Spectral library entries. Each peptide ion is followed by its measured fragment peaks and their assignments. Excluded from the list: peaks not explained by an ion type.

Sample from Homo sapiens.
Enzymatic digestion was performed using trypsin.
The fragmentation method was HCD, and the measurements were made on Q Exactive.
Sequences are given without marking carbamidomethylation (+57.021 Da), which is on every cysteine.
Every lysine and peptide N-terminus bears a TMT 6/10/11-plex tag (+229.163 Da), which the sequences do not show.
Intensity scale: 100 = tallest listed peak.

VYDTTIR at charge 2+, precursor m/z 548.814
136.076	10	imm Y
158.092	13	y1-NH3
175.119	42	y1
230.170	100	tag ion
271.176	13	y2-NH3
288.203	3	y2
301.244	16	a1
329.238	22	b1
389.252	3	y3
472.286	3	y4-H2O
490.298	58	y4
492.302	13	b2
588.299	3	y5-NH3
607.329	57	b3
680.380	3	a4
690.368	9	b4-H2O
708.379	18	b4
768.388	11	y6
781.430	9	a5
791.413	5	b5-H2O
809.424	20	b5
Probability correct: 0.99

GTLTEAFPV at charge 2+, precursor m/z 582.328
120.081	29	imm F
197.129	3	y2-H2O
215.139	100	y2
230.170	21	tag ion
388.238	8	b2
473.326	4	a3
501.323	21	b3
584.359	9	b4-H2O
602.370	22	b4
703.416	9	a5
713.400	6	b5-H2O
731.413	95	b5
774.455	9	a6
802.447	50	b6
Probability correct: 0.99